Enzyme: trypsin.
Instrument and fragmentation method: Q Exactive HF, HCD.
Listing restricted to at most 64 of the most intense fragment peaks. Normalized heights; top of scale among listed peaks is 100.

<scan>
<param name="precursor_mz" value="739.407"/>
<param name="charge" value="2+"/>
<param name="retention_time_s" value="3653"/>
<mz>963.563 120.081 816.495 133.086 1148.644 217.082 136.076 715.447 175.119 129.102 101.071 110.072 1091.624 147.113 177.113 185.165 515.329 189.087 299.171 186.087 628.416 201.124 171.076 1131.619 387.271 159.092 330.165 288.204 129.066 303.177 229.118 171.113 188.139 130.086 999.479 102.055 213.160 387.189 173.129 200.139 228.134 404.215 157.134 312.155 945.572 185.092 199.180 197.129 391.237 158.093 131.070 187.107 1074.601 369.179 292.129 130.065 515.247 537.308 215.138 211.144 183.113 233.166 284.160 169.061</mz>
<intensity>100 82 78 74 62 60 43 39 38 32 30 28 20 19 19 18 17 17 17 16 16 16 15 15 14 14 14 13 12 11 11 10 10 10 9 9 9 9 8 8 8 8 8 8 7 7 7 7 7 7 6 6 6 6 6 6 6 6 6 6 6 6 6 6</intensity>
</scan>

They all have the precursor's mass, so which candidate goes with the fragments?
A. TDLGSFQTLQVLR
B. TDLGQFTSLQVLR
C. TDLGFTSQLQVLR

B, sequence TDLGQFTSLQVLR.

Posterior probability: 99%
Peak identities:
imm(Q): 101.07
imm(F): 120.08
y1-NH3: 158.09
int. LG: 171.11
int. SL-CO: 173.13
y1: 175.12
int. SL-H2O: 183.11
int. VL-CO: 185.17
int. GQ: 186.09
a2: 189.09
int. QV-CO: 200.14
int. SL: 201.12
int. VL: 213.16
b2: 217.08
int. QV: 228.13
int. DL: 229.12
y2: 288.20
int. LGQ: 299.17
b3-H2O: 312.16
b3: 330.17
b4-H2O: 369.18
b4: 387.19
y3: 387.27
b5: 515.25
y4: 515.33
y9-H2O++: 537.31
y5: 628.42
y6: 715.45
y7: 816.50
y8: 963.56
y9-NH3: 1074.60
y9: 1091.62
y10-NH3: 1131.62
y10: 1148.64